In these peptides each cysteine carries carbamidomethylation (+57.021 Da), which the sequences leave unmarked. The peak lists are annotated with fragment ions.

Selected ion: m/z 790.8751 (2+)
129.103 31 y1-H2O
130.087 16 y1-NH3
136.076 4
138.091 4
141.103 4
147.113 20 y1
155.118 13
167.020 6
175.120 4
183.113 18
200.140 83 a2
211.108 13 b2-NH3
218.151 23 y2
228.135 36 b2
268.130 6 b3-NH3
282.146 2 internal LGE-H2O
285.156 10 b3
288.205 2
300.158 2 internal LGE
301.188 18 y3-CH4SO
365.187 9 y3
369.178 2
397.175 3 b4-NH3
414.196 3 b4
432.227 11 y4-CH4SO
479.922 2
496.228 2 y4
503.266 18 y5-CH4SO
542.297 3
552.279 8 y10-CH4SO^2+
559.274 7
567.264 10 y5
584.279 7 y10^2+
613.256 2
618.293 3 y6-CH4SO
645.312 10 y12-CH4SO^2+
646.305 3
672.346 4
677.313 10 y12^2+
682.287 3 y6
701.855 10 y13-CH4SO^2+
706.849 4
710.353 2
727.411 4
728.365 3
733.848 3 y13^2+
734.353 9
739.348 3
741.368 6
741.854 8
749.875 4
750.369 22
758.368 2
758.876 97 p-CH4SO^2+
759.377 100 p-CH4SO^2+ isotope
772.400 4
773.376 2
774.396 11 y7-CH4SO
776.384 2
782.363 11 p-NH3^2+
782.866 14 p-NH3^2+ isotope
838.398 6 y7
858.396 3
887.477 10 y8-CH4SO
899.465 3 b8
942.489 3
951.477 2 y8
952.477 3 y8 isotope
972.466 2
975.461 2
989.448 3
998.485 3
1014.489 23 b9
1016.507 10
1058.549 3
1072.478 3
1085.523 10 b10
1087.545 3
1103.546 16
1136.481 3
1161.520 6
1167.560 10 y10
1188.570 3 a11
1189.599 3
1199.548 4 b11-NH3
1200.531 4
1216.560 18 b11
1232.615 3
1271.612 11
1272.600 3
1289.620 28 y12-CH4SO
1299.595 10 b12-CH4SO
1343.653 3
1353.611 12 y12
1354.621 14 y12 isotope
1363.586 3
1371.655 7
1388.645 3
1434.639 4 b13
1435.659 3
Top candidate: NLGESEIRDAMM(ox)AK (high)
Modified residues: oxidation on M12
Explained intensity: 75%
Cleavages seen: 12 of 13
Protein: 26S proteasome non-ATPase regulatory subunit 6 (PSMD6, Q15008)
Position in protein: 94-107
Residues the ladder does not order: S5-E6

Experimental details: Sample organism: Homo sapiens. Enzymatic digestion was performed using trypsin. For these spectra the fragmentation method was HCD.